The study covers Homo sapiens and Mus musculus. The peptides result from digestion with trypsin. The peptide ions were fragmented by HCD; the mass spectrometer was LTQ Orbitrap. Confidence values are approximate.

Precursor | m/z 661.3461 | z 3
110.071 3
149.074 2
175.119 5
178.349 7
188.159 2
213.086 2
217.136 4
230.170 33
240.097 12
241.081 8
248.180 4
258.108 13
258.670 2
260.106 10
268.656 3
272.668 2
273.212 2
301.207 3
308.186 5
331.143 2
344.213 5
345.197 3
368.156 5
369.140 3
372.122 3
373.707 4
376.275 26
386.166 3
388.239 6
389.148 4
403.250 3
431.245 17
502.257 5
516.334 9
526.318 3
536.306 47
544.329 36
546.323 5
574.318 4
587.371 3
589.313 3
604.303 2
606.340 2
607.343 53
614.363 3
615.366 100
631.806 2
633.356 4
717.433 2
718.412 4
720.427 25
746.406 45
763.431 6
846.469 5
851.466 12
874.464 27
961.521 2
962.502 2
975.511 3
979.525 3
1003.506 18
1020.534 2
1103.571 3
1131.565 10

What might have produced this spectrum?
1) [TMT6plex]-NSIAMQEQMLAC[Carbamidomethyl]K[TMT6plex], 99%

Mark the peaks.
376.275 -> y1; 536.306 -> y2; 268.656 -> y2^2; 607.343 -> y3; 720.427 -> y4; 851.466 -> y5; 979.525 -> y6; 344.213 -> b1; 431.245 -> b2; 544.329 -> b3; 615.366 -> b4; 746.406 -> b5; 874.464 -> b6; 1003.506 -> b7; 1131.565 -> b8; 962.502 -> y6-17; 526.318 -> b3-18; 403.250 -> a2; 516.334 -> a3; 587.371 -> a4; 718.412 -> a5; 846.469 -> a6; 975.511 -> a7; 1103.571 -> a8; 240.097 -> internal-QE-18; 258.108 -> internal-QE; 260.106 -> internal-MQ; 331.143 -> internal-AMQ; 368.156 -> internal-QEQ-18; 386.166 -> internal-QEQ; 389.148 -> internal-MQE; 230.170 -> intact tag

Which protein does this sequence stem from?
Lipopolysaccharide-responsive and beige-like anchor protein (LRBA, P50851, Homo sapiens), residues 511 to 523; the same sequence is also encoded elsewhere (other genes: 1).

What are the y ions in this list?
y1, y2, y3, y4, y5 and y6.

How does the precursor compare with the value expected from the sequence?
Since the calculated m/z is 661.3473, the error works out to -1.8 ppm.